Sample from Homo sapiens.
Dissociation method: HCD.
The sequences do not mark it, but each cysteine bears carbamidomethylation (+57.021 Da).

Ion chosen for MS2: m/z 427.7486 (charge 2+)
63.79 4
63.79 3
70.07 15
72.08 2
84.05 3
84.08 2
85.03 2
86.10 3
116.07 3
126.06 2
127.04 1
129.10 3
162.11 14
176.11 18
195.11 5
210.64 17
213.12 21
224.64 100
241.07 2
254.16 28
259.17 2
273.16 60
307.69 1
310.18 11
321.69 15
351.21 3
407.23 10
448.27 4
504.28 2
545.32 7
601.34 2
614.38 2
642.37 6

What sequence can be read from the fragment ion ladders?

The precursor, m/z 427.7486 with charge state 2+, has neutral mass 853.483 Da.

The y-ion series, read from the C-terminus, with a start of 19.018 (water plus a proton):
y1 116.07: +97.05 = P
y2 213.12: +97.05 = P
y3 310.18: +97.06 = P
y4 407.23: +97.05 = P
y5 504.28: +97.05 = P
y6 601.34: +97.06 = P
The last y ion falls 253.15 short of MH+, which corresponds to a gap, perhaps P + R

b ions read from the N-terminal end; the starting point is a proton (1.007):
b2 254.16: +253.15 = a gap, perhaps P + R
b3 351.21: +97.05 = P
b4 448.27: +97.06 = P
b5 545.32: +97.05 = P
b6 642.37: +97.05 = P
From the final b ion to the full peptide (MH+, water subtracted): 194.11 = tentatively P + P

From these steps alone: <253.15>PPPPPP.

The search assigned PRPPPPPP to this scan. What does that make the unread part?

253.15 = PR (calculated 253.154)
Total: 853.481 Da calculated, 853.483 Da from the precursor.

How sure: 0.99
Assignments: [(224.64, "b4++"), (273.16, "b5++"), (254.16, "b2"), (213.12, "y2"), (70.07, "P immonium"), (321.69, "b6++"), (310.18, "y3"), (407.23, "y4"), (545.32, "b5"), (642.37, "b6"), (195.11, "y2-H2O"), (448.27, "b4"), (351.21, "b3"), (116.07, "y1"), (504.28, "y5"), (601.34, "y6"), (614.38, "a6")]